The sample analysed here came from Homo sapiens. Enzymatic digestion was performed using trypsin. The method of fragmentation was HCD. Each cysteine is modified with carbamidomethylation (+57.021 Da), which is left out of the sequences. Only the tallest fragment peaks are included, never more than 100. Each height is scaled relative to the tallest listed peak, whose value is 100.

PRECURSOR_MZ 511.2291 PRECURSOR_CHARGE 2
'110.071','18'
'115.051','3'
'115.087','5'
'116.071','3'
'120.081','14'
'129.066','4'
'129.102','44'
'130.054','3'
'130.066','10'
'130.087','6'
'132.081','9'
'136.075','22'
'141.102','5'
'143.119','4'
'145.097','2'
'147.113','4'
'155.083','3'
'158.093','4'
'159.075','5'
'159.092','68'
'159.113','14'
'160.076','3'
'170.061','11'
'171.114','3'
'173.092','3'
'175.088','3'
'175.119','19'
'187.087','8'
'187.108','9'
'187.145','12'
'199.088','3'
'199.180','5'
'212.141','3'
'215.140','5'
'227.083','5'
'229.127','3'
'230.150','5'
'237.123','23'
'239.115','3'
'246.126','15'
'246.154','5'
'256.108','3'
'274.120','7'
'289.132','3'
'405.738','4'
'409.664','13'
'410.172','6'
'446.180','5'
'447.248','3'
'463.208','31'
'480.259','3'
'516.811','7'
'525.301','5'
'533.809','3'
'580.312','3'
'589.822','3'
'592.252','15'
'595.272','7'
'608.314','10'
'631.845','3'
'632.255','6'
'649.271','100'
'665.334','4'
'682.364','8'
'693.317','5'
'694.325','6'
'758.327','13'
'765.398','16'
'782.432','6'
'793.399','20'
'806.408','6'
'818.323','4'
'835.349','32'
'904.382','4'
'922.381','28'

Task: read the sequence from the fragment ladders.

Given a precursor m/z of 511.2291 and a charge of 2+, the neutral mass equals 1020.444 Da.

y series from the C-terminal end, starting value H2O + H+ (19.018):
y1 175.119: +156.101 = R
y2 246.154: +71.035 = A
y4 463.208: +217.054 = tentatively C(+57.02) + G, order unknown
y5 592.252: +129.044 = E
y6 649.271: +57.019 = G
y7 835.349: +186.078 = W
y8 922.381: +87.032 = S
Taking the last y ion from MH+ leaves 99.07 = V

The steps fix VSWGE<217.054>AR, where a mass stands for residues that they leave open.

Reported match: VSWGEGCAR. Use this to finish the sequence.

The gap of 217.054 is GC[+57.0215], calculated 217.052.
Peptide mass: 1020.445 Da (calculated).

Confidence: 99%
Explained peaks:
y1-NH3 158.09
imm W 159.09
a2 159.11
y1 175.12
b2 187.11
y2-NH3 229.13
SW-CO internal 246.13
y2 246.15
SW-H2O internal 256.11
SW internal 274.12
y7-NH3++ 409.66
y4-NH3 446.18
y4 463.21
y5 592.25
y6 649.27
y7-NH3 818.32
y7 835.35
y8-H2O 904.38
y8 922.38